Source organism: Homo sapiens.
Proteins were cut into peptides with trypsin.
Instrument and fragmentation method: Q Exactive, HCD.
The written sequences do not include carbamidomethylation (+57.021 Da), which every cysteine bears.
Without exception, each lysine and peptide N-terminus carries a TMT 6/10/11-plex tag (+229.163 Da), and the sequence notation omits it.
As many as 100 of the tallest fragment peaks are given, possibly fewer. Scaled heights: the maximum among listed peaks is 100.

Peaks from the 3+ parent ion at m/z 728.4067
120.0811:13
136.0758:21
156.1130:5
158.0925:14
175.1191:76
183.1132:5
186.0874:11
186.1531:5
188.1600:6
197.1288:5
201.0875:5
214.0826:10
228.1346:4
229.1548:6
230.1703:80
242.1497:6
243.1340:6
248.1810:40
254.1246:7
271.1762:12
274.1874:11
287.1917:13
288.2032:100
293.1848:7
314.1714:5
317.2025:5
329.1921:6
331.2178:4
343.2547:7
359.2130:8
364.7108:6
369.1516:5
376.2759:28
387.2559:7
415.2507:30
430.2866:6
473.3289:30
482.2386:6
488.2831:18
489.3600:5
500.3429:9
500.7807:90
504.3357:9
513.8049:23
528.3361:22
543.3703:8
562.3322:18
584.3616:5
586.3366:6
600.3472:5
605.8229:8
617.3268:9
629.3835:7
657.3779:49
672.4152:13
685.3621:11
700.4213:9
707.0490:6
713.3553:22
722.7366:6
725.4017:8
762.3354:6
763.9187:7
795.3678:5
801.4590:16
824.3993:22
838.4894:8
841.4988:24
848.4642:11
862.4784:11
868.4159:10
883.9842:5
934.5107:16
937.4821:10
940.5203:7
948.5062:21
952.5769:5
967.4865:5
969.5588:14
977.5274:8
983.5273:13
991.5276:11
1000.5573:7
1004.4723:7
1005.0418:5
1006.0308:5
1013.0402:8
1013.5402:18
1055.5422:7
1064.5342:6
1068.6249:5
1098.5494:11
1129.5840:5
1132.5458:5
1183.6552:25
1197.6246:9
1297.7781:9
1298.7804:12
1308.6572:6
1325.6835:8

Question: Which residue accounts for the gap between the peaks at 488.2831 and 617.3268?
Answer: For a gap of 129.0437, the match is glutamate (E), with residue mass 129.0426.

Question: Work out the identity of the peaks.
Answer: 288.2032: y2, 500.7807: y9(2+), 230.1703: cleaved tag, 175.1191: y1, 657.3779: b4, 415.2507: b2, 1183.6552: b9, 841.4988: b6, 528.3361: b3, 948.5062: b16(2+), 488.2831: y4, 969.5588: b7, 158.0925: y1-17, 287.1917: b1, 983.5273: y9-17, 271.1762: y2-17, 1098.5494: y10-17, 848.4642: b14(2+), 500.3429: a3, 617.3268: y5, 1197.6246: y11-17, 1325.6835: y12-17, 629.3835: a4, 1000.5573: y9, 387.2559: a2, 763.9187: y14(2+), 243.1340: int LE, 242.1497: int QL, 722.7366: precursor-17(3+), 314.1714: int LEA, 201.0875: int EA, 1068.6249: b8, 883.9842: b15(2+), 1005.0418: b17(2+), 228.1346: int QV

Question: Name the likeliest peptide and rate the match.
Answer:
1) GQLEALQVDGGRLEAELR: almost certain

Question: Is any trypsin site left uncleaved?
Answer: Missed cleavages: 1; C-terminal to R12.

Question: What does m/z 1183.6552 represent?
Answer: The m/z 1183.6552 peak is b9, meaning the first 9 residues (GQLEALQVD), charge 1+.

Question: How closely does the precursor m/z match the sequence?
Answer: The calculated m/z equals 728.4042; accordingly, the error equals +3.4 ppm.

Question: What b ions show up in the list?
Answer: b1, b2, b3, b4, b6, b7, b8, b9, b14, b15, b16 and b17.